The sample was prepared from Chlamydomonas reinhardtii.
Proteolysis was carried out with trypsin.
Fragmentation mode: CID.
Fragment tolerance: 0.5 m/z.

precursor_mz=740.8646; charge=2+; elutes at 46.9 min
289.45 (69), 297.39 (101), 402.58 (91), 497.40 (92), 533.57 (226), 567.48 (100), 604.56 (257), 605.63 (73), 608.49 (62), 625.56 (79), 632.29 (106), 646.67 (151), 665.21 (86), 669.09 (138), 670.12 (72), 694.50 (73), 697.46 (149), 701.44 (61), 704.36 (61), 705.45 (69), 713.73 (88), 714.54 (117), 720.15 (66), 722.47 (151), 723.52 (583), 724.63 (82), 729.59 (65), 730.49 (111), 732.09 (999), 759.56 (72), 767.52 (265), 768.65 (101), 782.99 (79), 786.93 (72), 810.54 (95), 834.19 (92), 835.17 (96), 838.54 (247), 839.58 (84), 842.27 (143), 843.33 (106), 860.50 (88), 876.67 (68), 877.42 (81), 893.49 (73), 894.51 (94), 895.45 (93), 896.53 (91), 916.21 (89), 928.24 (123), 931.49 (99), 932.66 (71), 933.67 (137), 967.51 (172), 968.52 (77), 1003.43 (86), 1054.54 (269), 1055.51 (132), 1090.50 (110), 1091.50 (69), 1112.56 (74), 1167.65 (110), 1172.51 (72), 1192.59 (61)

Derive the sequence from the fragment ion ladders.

The precursor at m/z 740.8646, charge 2+, has a neutral mass of 1479.715 Da.

y ions read from the C-terminal end; the starting point is water plus a proton (19.018):
y2 289.45: +270.43 = a gap consistent with N + R
y3 402.58: +113.13 = L/I
y4 533.57: +130.99 = M
y5 604.56: +70.99 = A
y6 767.52: +162.96 = Y
y7 838.54: +71.02 = A
y8 967.51: +128.97 = E
y9 1054.54: +87.03 = S
y10 1167.65: +113.11 = L/I
Step from the last y ion to MH+: 313.07 = residues left unassigned

From the N-terminus, the b series, with one proton (1.007) as its origin:
b 714.54: +713.53 = residues left unassigned
b 877.42: +162.88 = Y
b 1192.59: +315.17 = a gap consistent with E + W
Between the last b ion and the whole peptide (MH+ - H2O): 270.12 = a gap consistent with N + R

Putting the steps together: {313.07}LSEAYAML{270.43}. This is not a full sequence. I and L are not distinguished.

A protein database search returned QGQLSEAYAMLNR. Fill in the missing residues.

313.07 = QGQ (calculated 313.139)
270.43 = NR (calculated 270.144)
Its calculated mass is 1479.714 Da, and the precursor gives 1479.715.

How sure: confident
Fragment annotation:
* 289.45 = y2
* 297.39 = b3-NH3
* 402.58 = y3
* 497.40 = b5-NH3
* 533.57 = y4
* 604.56 = y5
* 605.63 = y5 isotope
* 625.56 = b6-H2O
* 697.46 = b7-NH3
* 714.54 = b7
* 732.09 = p-H2O++
* 767.52 = y6
* 768.65 = y6 isotope
* 838.54 = y7
* 839.58 = y7 isotope
* 860.50 = b8-NH3
* 877.42 = b8
* 931.49 = b9-NH3
* 932.66 = b9-NH3 isotope
* 967.51 = y8
* 968.52 = y8 isotope
* 1054.54 = y9
* 1055.51 = y9 isotope
* 1167.65 = y10
* 1192.59 = b11